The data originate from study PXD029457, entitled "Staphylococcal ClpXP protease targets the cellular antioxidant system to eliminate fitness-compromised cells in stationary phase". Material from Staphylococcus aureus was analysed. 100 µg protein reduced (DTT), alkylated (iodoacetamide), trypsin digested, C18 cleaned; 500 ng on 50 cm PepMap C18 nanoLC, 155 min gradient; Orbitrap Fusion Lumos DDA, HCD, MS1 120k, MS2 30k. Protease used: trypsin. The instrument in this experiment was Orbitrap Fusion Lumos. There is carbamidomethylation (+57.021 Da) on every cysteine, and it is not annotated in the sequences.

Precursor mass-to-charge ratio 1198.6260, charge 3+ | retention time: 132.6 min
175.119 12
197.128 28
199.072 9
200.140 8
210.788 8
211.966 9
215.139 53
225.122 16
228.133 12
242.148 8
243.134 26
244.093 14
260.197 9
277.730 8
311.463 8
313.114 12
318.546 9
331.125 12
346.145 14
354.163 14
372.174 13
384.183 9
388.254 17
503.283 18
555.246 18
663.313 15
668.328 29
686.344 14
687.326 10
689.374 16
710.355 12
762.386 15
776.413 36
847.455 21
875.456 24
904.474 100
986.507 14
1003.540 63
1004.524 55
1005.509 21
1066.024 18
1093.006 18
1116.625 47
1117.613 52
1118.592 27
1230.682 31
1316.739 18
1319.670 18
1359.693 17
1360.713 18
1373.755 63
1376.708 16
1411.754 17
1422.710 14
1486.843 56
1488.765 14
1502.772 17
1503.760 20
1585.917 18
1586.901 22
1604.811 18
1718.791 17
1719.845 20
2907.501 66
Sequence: EIESNLSALTFSYLTSHDVLGSIIVGASSVDQLK
Estimated confidence: fairly high
Next best: nothing close
Molecular formula: C159H257N39O55 | Calculated mass: 3592.8512 Da | Intensity explained: 50% | Bond coverage: 15 of 33 | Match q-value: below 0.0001 | Neutral mass: 3592.856 Da
Peak labels:
175.119 12 ?
197.128 28 ?
199.072 9 ?
200.140 8 int(NL-CO)
210.788 8 ?
211.966 9 ?
215.139 53 a2
225.122 16 b2-H2O
228.133 12 int(NL)
242.148 8 int(QL)
243.134 26 b2
244.093 14 int(DQ)
260.197 9 y2
277.730 8 ?
311.463 8 ?
313.114 12 int(ESN-H2O)
318.546 9 ?
331.125 12 int(ESN)
346.145 14 ?
354.163 14 b3-H2O
372.174 13 b3
384.183 9 ?
388.254 17 y3
503.283 18 y4
555.246 18 b5-H2O
663.313 15 ?
668.328 29 b6-H2O
686.344 14 ?
687.326 10 ?
689.374 16 y6
710.355 12 ?
762.386 15 ?
776.413 36 y7
847.455 21 y8
875.456 24 ?
904.474 100 y9
986.507 14 y10-NH3
1003.540 63 y10
1004.524 55 ?
1005.509 21 ?
1066.024 18 ?
1093.006 18 ?
1116.625 47 y11
1117.613 52 ?
1118.592 27 ?
1230.682 31 ?
1316.739 18 y13
1319.670 18 ?
1359.693 17 ?
1360.713 18 ?
1373.755 63 y14
1376.708 16 ?
1411.754 17 ?
1422.710 14 ?
1486.843 56 y15
1488.765 14 ?
1502.772 17 ?
1503.760 20 ?
1585.917 18 y16
1586.901 22 ?
1604.811 18 ?
1718.791 17 ?
1719.845 20 ?
2907.501 66 ?